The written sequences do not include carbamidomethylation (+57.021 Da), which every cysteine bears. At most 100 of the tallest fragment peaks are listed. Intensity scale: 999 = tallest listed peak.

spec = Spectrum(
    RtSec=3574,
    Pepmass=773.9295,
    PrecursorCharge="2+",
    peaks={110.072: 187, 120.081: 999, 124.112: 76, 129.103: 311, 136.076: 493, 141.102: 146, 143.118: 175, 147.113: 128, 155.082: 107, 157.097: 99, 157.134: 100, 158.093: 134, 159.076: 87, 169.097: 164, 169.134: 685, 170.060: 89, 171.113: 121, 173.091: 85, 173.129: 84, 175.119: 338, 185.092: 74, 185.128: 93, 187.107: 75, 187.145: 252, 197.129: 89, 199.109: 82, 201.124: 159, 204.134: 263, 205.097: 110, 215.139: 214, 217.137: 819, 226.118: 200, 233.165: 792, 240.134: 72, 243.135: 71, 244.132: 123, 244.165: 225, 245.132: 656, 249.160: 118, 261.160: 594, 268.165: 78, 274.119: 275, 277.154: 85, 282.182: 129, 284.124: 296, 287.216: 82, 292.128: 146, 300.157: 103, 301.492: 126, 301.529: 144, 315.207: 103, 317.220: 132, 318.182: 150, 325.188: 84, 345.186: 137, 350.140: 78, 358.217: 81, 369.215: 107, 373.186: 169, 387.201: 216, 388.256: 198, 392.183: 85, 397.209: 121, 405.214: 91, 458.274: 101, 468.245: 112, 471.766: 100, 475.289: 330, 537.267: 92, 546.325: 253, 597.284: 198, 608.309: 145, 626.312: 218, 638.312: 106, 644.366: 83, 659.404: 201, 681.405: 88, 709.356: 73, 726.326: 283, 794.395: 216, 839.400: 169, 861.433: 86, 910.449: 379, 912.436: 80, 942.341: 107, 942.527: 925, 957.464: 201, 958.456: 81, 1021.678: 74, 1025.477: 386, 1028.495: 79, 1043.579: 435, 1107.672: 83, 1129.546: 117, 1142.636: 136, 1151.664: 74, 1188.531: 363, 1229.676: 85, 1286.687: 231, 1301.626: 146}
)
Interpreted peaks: none made
Proposed sequence: no confident match

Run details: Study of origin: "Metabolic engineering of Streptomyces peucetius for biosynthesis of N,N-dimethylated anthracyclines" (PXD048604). The sample was obtained from Streptomyces peucetius subsp. caesius. Proteolysis: trypsin. Setup: Q Exactive HF, HCD.